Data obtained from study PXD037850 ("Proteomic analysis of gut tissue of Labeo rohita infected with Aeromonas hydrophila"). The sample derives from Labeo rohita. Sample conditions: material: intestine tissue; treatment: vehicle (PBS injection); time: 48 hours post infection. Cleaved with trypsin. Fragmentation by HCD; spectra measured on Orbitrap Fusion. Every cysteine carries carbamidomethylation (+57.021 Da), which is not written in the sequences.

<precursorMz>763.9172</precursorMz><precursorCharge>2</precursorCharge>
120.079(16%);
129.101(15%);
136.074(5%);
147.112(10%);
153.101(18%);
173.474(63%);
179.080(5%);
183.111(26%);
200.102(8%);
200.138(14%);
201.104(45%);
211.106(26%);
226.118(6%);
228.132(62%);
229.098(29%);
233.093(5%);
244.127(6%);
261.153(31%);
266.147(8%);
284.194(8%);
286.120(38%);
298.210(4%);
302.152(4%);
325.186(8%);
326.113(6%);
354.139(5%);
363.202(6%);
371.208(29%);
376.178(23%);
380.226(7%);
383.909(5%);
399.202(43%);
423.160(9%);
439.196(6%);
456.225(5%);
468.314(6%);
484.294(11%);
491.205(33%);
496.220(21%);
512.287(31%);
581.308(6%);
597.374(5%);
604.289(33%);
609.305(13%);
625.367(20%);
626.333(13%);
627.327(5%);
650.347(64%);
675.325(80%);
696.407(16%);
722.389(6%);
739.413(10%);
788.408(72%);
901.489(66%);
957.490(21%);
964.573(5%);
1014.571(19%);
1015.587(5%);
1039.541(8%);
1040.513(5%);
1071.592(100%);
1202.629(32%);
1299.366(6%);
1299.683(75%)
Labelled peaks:
147.112 → y1
261.153 → y2
376.178 → y3
491.205 → y4
604.289 → y5
675.325 → y6
788.408 → y7
901.489 → y8
1014.571 → y9
1071.592 → y10
1202.629 → y11
1299.683 → y12
650.347 → y12(2+)
228.132 → b2
325.186 → b3
456.225 → b4
626.333 → b6
739.413 → b7
129.101 → y1-H2O
244.127 → y2-NH3
211.106 → b2-NH3
439.196 → b4-NH3
496.220 → b5-NH3
609.305 → b6-NH3
722.389 → b7-NH3
200.138 → a2
201.104 → internal PM-CO
229.098 → internal PM
284.194 → internal GLL
286.120 → internal PMG
298.210 → internal LIA
302.152 → internal MGL
399.202 → internal PMGL
512.287 → internal PMGLL
625.367 → internal PMGLLI
Putative IDs: {"LNPMGLLIALDDNK": "confident"}
Mods: none | Molecular formula: C67H115N17O21S | Theoretical neutral mass: 1525.8174 Da | Share of listed intensity explained: 77% | Bond coverage: 12 of 13 | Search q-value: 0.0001 | Neutral mass: 1525.820 Da | Stretches of unproven order: L1-N2